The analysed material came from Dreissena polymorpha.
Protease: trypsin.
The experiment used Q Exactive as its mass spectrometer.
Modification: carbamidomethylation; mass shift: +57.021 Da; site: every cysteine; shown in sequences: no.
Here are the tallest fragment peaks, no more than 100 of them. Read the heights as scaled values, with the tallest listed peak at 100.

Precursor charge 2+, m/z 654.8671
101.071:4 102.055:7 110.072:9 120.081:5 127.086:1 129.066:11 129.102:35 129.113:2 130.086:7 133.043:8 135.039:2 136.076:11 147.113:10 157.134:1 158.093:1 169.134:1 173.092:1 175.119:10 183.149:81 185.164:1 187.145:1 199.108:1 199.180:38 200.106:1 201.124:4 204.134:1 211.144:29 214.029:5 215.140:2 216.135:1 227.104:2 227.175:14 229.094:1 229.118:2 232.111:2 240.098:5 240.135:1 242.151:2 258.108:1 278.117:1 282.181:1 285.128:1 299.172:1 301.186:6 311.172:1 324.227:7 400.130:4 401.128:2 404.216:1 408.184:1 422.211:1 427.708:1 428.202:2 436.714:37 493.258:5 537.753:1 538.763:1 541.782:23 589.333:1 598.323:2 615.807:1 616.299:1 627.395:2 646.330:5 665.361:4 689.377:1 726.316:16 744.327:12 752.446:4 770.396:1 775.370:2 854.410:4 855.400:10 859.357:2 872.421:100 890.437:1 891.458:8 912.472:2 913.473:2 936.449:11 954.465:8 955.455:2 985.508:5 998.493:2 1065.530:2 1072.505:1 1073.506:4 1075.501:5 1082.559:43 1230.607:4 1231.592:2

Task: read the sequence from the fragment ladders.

Neutral mass 1307.720 Da (precursor m/z 654.8671, 2+).

y ions read from the C-terminal end; the starting point is water plus a proton (19.018):
y1 147.113: +128.095 = K
y ion 646.330: +499.217 = an unread stretch
y ion 775.370: +129.040 = E
y ion 872.421: +97.051 = P
y ion 985.508: +113.087 = L/I
y ion 1082.559: +97.051 = P
Difference between MH+ and the last y ion: 226.17 = perhaps L/I + L/I

b series, reading in from the N-terminus, initial value a proton (1.007):
b2 227.175: +226.168 = perhaps L/I + L/I
b3 324.227: +97.052 = P

From these steps alone: <gap 226.168>PLPE<gap 499.217>K. Each L may be isoleucine.

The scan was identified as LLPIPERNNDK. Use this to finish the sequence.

LL accounts for the 226.168 gap (calc. 226.168).
RNND accounts for the 499.217 gap (calc. 499.214).
The peptide's calculated mass is 1307.720 Da.

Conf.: confident, 99%
Interpreted peaks:
102.06,Imm-E
129.10,y1-H2O+
129.11,Imm-R
130.09,y1-NH3+
147.11,y1+
183.15,internal-LP-CO
199.11,internal-PE-CO
199.18,a2+
211.14,internal-LP
227.10,internal-PE
227.18,b2+
229.09,internal-NN
324.23,b3+
427.71,y7-H2O++
428.20,y7-NH3++
436.71,y7++
493.26,y8++
541.78,y9++
598.32,y10++
646.33,y5+
726.32,internal-PERNND
775.37,y6+
854.41,y7-H2O+
855.40,y7-NH3+
872.42,y7+
985.51,y8+
1065.53,y9-NH3+
1082.56,y9+